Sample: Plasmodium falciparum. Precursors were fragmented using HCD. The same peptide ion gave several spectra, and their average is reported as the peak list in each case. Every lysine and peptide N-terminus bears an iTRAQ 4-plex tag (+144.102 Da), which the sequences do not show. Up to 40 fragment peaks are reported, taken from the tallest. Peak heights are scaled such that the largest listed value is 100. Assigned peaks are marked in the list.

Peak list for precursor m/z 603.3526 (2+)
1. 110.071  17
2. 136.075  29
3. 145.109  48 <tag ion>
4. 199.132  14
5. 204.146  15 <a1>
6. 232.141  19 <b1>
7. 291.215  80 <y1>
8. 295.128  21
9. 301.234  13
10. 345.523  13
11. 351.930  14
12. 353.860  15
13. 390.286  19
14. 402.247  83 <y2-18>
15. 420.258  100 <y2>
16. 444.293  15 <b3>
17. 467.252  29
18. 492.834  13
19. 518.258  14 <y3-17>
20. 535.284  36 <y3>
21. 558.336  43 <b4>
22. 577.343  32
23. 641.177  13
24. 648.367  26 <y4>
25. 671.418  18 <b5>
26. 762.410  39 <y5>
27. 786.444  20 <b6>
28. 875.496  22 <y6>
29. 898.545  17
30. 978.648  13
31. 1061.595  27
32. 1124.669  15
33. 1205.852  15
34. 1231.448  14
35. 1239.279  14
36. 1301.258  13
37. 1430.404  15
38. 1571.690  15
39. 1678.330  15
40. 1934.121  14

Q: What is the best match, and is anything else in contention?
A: SVLNIDEK - 0.99

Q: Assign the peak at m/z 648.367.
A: m/z 648.367 is labelled y4, which refers to the last 4 residues (IDEK), charge 1+.